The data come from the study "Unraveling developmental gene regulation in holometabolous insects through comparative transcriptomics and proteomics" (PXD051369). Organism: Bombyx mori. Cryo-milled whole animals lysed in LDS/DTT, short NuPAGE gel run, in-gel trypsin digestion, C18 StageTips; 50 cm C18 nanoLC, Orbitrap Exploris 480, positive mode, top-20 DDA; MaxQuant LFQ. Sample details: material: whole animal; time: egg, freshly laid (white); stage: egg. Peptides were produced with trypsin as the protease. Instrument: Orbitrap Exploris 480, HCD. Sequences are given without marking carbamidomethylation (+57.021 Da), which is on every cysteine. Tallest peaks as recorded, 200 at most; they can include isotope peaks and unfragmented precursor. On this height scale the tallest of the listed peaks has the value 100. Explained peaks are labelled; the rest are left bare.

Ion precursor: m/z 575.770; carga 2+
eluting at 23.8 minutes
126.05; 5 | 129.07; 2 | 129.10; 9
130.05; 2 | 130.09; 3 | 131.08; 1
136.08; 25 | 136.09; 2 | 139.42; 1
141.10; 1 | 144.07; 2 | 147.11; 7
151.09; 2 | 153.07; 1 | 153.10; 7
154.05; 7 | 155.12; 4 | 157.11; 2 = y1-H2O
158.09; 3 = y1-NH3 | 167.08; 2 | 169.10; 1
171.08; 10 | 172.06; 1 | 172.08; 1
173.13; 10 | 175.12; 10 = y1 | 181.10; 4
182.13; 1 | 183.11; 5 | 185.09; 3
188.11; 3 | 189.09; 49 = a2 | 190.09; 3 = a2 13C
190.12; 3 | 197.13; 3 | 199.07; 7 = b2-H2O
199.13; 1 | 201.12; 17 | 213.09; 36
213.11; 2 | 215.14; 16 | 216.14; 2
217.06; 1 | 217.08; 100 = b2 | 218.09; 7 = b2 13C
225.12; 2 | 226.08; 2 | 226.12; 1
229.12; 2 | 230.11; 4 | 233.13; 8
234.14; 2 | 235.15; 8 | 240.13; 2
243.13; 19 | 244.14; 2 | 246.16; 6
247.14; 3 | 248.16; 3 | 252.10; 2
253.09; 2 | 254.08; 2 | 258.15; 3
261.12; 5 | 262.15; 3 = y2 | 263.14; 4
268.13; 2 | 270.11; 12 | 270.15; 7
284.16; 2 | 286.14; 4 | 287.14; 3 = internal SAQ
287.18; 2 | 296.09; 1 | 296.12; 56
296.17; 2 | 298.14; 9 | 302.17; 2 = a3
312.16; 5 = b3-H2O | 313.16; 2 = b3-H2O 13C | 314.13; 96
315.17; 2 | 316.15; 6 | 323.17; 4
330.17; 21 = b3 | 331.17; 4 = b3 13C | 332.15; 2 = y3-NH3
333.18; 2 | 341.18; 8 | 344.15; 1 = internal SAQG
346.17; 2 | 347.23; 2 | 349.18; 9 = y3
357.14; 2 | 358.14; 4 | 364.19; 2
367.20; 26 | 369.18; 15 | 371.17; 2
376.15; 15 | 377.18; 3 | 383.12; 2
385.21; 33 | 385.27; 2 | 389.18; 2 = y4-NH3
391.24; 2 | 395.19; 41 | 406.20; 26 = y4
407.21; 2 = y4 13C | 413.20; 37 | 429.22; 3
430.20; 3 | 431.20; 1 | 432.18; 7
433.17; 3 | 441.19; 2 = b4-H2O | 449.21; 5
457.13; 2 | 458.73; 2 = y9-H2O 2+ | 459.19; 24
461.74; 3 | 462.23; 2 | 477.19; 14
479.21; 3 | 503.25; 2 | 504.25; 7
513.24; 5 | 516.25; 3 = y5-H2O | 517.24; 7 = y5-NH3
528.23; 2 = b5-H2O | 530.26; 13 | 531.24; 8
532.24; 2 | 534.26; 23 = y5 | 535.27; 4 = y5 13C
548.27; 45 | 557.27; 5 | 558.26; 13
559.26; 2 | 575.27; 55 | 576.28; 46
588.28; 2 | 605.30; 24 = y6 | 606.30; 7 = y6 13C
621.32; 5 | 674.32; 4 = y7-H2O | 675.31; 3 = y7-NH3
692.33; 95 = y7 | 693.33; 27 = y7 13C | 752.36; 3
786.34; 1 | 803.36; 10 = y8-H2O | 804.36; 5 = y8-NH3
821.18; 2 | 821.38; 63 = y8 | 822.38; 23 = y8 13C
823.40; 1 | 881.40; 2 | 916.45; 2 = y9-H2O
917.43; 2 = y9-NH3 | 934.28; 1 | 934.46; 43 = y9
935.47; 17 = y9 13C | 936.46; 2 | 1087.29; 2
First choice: SELESAQGSSR
Chance of being right: 99%
Modified residues: none
Calculated monoisotopic mass: 1149.5262 Da
Backbone bonds with an ion: 9 of 10
Observed mass: 1149.525 Da